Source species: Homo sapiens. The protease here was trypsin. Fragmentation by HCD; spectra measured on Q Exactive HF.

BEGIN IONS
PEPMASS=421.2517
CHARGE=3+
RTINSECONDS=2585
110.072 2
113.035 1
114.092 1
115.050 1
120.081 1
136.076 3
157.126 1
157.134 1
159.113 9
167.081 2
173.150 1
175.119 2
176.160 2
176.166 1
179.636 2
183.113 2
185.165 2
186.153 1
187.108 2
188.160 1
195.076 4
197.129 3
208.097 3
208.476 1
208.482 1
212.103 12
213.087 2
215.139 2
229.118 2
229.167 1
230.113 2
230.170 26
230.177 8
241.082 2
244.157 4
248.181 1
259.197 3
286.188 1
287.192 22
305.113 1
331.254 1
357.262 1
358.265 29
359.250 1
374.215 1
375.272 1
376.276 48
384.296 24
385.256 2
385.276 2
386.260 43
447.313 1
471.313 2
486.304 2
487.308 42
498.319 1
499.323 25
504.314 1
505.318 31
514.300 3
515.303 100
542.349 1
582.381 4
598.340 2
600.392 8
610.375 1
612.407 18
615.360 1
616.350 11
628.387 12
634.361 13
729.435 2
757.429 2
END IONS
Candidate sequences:
#1 [+229.1629]-GVEIEEK[+229.1629] | low
#2 [+229.1629]-GVELEEK[+229.1629] | low
The I/L forms fit the peaks equally well.
Assignments, assuming the first:
229.118 int. VE
230.170 cleaved tag
244.157 y2-18^2+
259.197 a1
287.192 b1
358.265 a2
359.250 y1-17
376.276 y1
386.260 b2
487.308 a3
505.318 y2
515.303 b3
600.392 a4
610.375 b4-18
616.350 y3-18
628.387 b4
634.361 y3
729.435 y4-18
757.429 b5